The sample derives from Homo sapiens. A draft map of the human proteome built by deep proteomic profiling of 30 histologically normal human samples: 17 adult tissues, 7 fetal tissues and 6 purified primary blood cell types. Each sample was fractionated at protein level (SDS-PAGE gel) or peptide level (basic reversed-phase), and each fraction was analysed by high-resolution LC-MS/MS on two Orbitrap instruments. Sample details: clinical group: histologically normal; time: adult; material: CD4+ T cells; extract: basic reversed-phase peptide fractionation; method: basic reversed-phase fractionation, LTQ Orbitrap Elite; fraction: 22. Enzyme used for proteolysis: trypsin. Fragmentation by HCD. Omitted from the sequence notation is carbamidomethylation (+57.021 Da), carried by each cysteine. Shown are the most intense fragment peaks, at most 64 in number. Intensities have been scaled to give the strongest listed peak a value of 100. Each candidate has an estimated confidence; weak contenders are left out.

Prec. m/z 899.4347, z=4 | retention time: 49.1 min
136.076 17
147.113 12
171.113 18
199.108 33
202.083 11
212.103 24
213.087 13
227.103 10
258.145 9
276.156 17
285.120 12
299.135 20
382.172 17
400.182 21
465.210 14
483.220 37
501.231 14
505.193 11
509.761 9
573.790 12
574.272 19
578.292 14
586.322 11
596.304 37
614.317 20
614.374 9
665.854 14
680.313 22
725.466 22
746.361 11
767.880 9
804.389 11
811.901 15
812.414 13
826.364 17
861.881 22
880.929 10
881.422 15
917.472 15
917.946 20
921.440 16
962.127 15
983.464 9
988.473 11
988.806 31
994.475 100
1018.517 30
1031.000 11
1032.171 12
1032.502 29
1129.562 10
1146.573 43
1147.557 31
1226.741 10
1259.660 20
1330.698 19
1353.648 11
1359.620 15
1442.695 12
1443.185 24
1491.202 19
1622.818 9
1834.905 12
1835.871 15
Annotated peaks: y1 (147.113), y2 (276.156), y6 (804.389), y7 (917.472), y8 (1018.517), y8^2 (509.761), y9 (1146.573), y9^2 (573.790), y10 (1259.660), y11 (1330.698), y11^2 (665.854), y13 (1622.818), y13^2 (811.901), y15 (1834.905), y15^2 (917.946), y17^2 (1031.000), y25^2 (1442.695), y25^3 (962.127), y26^2 (1491.202), y26^3 (994.475), y27^3 (1032.171), b2 (199.108), b4 (400.182), b5 (501.231), b6 (614.317), b15^2 (767.880), b17^2 (880.929), y2-H2O (258.145), y9-NH3 (1129.562), b4-H2O (382.172), b5-H2O (483.220), b6-H2O (596.304), b12-H2O^2 (586.322), a2 (171.113), internal NS (202.083), internal PN (212.103), internal PD (213.087), internal EP (227.103), internal PNS (299.135), internal EPDY (505.193), imm Y (136.076), y27^3 iso1 (1032.502), y25^2 iso1 (1443.185)
Best match: TPNSTLPPAGRPSEEPEPDYEAIQTLNREEEK (secure)
Error: -0.7 ppm; Bond coverage: 16 of 31; Organism: Homo sapiens; Observed mass: 3593.710 Da